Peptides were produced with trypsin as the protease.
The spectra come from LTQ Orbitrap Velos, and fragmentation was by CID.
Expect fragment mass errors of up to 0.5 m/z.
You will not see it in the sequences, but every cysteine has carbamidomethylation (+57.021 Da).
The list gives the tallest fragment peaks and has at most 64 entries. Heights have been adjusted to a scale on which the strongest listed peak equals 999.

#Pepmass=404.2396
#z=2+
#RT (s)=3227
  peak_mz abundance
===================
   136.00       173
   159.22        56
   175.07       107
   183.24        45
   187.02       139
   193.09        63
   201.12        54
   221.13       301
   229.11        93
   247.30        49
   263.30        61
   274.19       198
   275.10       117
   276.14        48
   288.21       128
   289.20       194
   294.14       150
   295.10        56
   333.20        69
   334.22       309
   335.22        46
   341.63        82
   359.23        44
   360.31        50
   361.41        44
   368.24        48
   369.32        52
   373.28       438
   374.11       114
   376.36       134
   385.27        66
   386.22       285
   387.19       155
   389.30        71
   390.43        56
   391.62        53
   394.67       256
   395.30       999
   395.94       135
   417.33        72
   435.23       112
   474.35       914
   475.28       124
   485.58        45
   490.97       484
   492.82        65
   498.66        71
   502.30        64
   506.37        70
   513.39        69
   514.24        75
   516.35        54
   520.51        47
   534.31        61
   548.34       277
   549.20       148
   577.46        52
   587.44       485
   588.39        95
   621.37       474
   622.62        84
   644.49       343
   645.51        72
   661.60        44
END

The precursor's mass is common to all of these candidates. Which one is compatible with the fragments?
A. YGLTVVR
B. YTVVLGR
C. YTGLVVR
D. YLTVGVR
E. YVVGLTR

Option: A; peptide: YGLTVVR. Matched ions (b and y): 11 for A, 2 for B, 6 for C, 4 for D and 5 for E.

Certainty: high, 99%
Labelled peaks: {"175.07": "y1", "274.19": "y2", "373.28": "y3", "474.35": "y4", "587.44": "y5", "294.14": "y5++", "644.49": "y6", "221.13": "b2", "334.22": "b3", "435.23": "b4", "534.31": "b5", "417.33": "b4-H2O", "516.35": "b5-H2O", "193.09": "a2", "506.37": "a5", "395.30": "prec-H2O++", "374.11": "y3 iso1", "475.28": "y4 iso1", "588.39": "y5 iso1", "645.51": "y6 iso1"}